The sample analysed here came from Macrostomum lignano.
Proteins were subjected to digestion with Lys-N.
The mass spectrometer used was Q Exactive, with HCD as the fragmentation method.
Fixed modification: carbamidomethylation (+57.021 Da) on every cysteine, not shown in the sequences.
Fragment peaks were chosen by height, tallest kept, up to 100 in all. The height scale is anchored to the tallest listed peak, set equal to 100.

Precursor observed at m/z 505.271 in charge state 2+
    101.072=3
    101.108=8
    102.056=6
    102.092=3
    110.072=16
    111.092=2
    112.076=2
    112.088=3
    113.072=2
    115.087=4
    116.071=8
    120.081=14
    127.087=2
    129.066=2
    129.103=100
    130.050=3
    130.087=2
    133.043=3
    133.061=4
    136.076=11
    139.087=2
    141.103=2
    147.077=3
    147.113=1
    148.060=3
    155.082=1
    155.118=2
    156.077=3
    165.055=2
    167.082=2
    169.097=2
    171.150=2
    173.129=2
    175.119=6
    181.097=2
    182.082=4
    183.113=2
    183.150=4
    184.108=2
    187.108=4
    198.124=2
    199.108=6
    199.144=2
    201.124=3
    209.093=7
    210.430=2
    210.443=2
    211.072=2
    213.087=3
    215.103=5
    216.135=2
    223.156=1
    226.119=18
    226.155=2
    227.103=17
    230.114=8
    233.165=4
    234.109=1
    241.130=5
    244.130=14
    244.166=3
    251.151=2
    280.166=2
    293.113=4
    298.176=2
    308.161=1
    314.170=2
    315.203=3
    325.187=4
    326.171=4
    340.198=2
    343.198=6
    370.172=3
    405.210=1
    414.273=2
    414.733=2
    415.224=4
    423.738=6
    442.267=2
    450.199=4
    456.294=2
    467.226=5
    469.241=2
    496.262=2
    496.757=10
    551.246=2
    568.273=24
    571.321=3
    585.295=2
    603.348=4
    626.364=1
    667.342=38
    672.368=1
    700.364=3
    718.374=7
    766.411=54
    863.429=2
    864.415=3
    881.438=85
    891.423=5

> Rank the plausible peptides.
KDVVTREY - 99%

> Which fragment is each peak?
[(101.108, "a1"), (102.056, "Imm-E"), (112.088, "Imm-R-NH3"), (136.076, "Imm-Y"), (171.150, "int(VV-CO)"), (173.129, "int(VT-CO)"), (182.082, "y1"), (183.113, "int(VT-H2O)"), (187.108, "int(DV-CO)"), (199.144, "int(VV)"), (201.124, "int(VT)"), (215.103, "int(DV)"), (216.135, "a2"), (226.119, "b2-H2O"), (227.103, "b2-NH3"), (244.130, "b2"), (293.113, "y2-H2O"), (314.170, "int(DVV)"), (315.203, "a3"), (325.187, "b3-H2O"), (326.171, "b3-NH3"), (343.198, "b3"), (414.273, "a4"), (414.733, "b7++"), (442.267, "b4"), (450.199, "y3-NH3"), (456.294, "int(VVTR)"), (467.226, "y3"), (496.262, "precursor-H2O++"), (496.757, "precursor-NH3++"), (551.246, "y4-NH3"), (568.273, "y4"), (667.342, "y5"), (766.411, "y6"), (863.429, "y7-H2O"), (864.415, "y7-NH3"), (881.438, "y7")]